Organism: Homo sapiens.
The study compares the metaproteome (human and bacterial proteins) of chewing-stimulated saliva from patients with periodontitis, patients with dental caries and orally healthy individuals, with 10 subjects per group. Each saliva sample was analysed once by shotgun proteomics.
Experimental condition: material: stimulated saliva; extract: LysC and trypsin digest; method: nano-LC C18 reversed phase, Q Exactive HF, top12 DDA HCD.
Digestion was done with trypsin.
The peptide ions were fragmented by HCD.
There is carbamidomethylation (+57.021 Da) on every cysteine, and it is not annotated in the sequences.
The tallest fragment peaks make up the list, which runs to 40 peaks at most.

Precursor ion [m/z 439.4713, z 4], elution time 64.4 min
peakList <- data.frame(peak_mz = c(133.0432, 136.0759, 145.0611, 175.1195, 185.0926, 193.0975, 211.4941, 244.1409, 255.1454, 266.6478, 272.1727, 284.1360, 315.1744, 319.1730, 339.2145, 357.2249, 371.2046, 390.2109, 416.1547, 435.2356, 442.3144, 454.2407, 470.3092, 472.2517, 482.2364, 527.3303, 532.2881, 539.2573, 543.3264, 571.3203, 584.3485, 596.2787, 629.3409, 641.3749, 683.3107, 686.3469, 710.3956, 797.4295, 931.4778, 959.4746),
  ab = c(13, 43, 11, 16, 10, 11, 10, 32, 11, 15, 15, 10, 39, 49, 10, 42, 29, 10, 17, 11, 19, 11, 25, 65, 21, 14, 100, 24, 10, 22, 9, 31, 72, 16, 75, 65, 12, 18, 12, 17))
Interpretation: RISIGGGSCAISGGYGSR
Match probability: 0.99
PTMs: only the fixed ones
Chemical formula: C71H119N25O25S
Theoretical neutral mass: 1753.8530 Da
Mass error: +1.8 ppm
Share of listed intensity explained: 47%
Observed mass: 1753.856 Da
Fragment assignments: y1 (175.1195), y3 (319.1730), y4 (482.2364), y5 (539.2573), y6 (596.2787), y7 (683.3107), b3 (357.2249), b4 (470.3092), b5 (527.3303), b6 (584.3485), b7 (641.3749), b10 (959.4746), y2-18 (244.1409), b3-18 (339.2145), b8-18 (710.3956), a4 (442.3144), a10 (931.4778), internal-GS (145.0611), imm(C(cam)) (133.0432), imm(Y) (136.0759)